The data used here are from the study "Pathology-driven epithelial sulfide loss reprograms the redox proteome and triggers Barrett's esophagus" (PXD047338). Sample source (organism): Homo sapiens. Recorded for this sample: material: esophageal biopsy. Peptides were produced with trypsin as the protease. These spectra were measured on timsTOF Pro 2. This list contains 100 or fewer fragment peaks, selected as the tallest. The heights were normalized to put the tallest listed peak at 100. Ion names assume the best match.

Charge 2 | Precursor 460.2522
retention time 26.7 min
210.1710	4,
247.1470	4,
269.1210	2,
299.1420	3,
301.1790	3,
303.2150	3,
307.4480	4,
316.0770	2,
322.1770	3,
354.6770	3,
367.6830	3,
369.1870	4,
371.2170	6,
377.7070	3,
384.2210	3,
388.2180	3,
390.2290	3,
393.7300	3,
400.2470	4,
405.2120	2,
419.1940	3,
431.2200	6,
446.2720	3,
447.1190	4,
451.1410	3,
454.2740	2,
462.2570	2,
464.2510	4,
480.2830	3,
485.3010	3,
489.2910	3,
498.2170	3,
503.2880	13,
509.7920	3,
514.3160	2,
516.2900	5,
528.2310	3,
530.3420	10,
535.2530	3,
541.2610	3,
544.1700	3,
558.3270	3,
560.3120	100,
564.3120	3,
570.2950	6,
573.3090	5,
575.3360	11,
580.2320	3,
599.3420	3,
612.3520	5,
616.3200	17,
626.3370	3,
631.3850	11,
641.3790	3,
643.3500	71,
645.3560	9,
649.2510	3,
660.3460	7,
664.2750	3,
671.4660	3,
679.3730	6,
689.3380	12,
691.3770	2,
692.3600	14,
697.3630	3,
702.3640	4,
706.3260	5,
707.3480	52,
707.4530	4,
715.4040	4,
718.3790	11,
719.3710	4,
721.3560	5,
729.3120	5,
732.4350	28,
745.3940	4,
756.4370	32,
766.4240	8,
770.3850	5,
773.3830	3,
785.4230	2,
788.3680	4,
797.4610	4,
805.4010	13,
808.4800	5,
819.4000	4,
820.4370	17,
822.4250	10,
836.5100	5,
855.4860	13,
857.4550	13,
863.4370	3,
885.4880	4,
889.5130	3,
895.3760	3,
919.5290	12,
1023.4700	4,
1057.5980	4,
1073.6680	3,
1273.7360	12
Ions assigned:
* 446.2720 = y4
* 503.2880 = y5
* 560.3120 = y6
* 707.3480 = y7
* 820.4370 = y8
* 745.3940 = b8
* 643.3500 = y7-CH4SO
* 689.3380 = y7-H2O
* 756.4370 = y8-CH4SO
Sequence: VLM[Oxidation]GGTLGR (0.99)
Modifications: oxidation on M3
Monoisotopic mass: 918.4957 Da
Share of listed intensity explained: 39%
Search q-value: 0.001
From protein: Epithelial splicing regulatory protein 2 (ESRP2, Q9H6T0)
Location: 561-569
Species: Homo sapiens
Neutral mass: 918.490 Da
Order taken from the database: T6-G8